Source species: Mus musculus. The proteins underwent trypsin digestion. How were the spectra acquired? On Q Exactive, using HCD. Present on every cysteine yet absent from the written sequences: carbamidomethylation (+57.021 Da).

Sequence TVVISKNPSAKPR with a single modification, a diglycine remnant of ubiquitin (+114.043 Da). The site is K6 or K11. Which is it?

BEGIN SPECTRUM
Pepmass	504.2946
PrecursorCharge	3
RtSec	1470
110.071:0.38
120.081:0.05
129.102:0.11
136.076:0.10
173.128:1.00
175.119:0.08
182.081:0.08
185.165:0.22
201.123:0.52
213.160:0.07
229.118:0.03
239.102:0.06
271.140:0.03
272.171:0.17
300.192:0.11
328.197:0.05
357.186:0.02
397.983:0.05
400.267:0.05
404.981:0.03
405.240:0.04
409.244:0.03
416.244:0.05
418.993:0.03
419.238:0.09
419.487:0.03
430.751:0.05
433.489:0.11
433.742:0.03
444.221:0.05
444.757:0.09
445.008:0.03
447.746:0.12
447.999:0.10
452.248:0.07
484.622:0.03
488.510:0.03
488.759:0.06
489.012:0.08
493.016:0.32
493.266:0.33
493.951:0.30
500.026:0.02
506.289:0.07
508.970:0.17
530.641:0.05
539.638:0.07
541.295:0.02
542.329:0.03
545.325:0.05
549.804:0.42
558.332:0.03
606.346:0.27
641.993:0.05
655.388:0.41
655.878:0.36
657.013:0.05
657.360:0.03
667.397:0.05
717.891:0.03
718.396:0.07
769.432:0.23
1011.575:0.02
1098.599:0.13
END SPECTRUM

K6 carries the modification: TVVISK(+114.04)NPSAKPR. It is K6, and not K11, that fits y6^2 at 328.197, y3 at 400.267 and y6 at 655.388.

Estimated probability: 0.99
Ion assignments:
173.13	a2
175.12	y1
185.17	int. VI-CO
201.12	b2
213.16	int. VI
272.17	y2
300.19	b3
328.20	y6^2
357.19	int. K(+114.04)N
400.27	y3
444.22	int. SK(+114.04)N
506.29	y8^2
541.30	y9-NH3^2
542.33	int. VISK(+114.04)
549.80	y9^2
558.33	y5
606.35	y10^2
655.39	y6
655.88	y11^2
769.43	y7
1011.58	y8
1098.60	y9